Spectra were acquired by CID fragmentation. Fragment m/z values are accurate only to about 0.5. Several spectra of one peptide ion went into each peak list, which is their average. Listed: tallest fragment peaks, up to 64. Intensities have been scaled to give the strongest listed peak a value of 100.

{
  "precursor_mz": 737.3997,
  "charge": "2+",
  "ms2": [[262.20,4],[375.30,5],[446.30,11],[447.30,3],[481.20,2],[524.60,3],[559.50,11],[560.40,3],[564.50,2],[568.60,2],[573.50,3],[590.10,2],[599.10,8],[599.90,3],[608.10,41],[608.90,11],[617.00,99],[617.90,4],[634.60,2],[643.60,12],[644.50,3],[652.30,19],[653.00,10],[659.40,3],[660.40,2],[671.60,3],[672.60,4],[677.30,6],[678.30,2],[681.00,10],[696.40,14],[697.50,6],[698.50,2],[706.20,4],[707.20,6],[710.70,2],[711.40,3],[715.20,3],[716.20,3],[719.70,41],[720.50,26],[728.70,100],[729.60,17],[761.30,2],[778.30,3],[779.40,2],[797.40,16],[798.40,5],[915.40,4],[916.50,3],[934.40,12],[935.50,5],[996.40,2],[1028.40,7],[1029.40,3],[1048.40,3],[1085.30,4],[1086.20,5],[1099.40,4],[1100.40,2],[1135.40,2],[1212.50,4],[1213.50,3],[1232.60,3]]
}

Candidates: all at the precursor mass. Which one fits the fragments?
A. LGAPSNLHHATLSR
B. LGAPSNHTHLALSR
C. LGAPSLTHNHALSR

Answer B: LGAPSNHTHLALSR. The matched b and y ions number 14 for A, 21 for B and 16 for C.

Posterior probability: 99%
Peak labels:
- y2, 262.20
- y3, 375.30
- y4, 446.30
- y4 M+1, 447.30
- y5 or y10-H2O²⁺, 559.50
- y11-H2O²⁺, 608.10
- y11²⁺, 617.00
- y12-H2O²⁺, 643.60
- y12²⁺, 652.30
- b7-H2O, 659.40
- b7, 677.30
- y13²⁺, 681.00
- y6, 696.40
- y6 M+1, 697.50
- precursor-H2O²⁺, 728.70
- b8-NH3, 761.30
- b8, 778.30
- y7, 797.40
- y7 M+1, 798.40
- b9, 915.40
- y8, 934.40
- y8 M+1, 935.50
- b10, 1028.40
- b10 M+1, 1029.40
- y9, 1048.40
- b11, 1099.40
- b11 M+1, 1100.40
- b12, 1212.50
- b12 M+1, 1213.50
- y11, 1232.60